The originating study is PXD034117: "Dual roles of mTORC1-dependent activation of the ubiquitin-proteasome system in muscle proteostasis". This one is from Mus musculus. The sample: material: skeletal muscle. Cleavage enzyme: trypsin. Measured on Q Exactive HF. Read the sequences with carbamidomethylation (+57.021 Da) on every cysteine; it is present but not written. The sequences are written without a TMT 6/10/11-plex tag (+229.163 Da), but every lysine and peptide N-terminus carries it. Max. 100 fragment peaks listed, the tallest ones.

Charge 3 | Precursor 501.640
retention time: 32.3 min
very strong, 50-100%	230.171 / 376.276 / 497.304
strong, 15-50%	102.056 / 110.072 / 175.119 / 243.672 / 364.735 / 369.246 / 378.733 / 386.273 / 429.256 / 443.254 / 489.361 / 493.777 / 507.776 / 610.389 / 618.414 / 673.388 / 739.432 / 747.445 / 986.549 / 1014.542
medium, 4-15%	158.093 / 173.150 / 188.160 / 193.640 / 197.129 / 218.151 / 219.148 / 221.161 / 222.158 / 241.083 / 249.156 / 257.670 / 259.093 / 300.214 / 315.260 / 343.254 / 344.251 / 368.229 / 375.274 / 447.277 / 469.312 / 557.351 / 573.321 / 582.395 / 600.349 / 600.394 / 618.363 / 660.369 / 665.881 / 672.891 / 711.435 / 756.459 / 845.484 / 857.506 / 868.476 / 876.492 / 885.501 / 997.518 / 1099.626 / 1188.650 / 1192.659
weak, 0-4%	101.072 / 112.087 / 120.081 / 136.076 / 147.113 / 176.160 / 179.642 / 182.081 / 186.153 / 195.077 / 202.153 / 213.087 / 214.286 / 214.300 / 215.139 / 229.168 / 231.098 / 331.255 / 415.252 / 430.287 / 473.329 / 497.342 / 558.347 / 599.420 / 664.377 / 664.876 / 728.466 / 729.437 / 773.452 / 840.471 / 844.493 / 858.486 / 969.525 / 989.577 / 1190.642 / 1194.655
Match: RQLEEEIK, probability 0.99
Mods: only the fixed ones; Elemental formula: C60[13C]8H117N15[15N]2O20; Explained intensity: 58%; Cleavages seen: 7 of 7; Source protein: Myosin-1 (Myh1, Q5SX40); Protein's organism: Mus musculus; Neutral mass: 1501.898 Da; Stretches of unproven order: none
Peaks accounted for: 376.276 is y1+ +K; 489.361 is y2+ +I; 747.445 is y4+ +EE; 876.492 is y5+ +E; 989.577 is y6+ +L; 386.273 is b1+ +R; 193.640 is b1++; 257.670 is b2++ +Q; 756.459 is b4+ +LE; 378.733 is b4++; 885.501 is b5+ +E; 443.254 is b5++; 1014.542 is b6+ +E; 507.776 is b6++; 600.394 is y3-H2O+; 729.437 is y4-H2O+; 858.486 is y5-H2O+; 1099.626 is y7-H2O+; 497.304 is b2-NH3+; 249.156 is b2-NH3++; 610.389 is b3-NH3+; 739.432 is b4-NH3+; 868.476 is b5-NH3+; 997.518 is b6-NH3+; 599.420 is a3+; 728.466 is a4+; 857.506 is a5+; 986.549 is a6+; 231.098 is int. EE-CO; 241.083 is int. EE-H2O; 259.093 is int. EE; 101.072 is imm Q; 102.056 is imm E; 112.087 is imm R-NH3; 230.171 is whole tag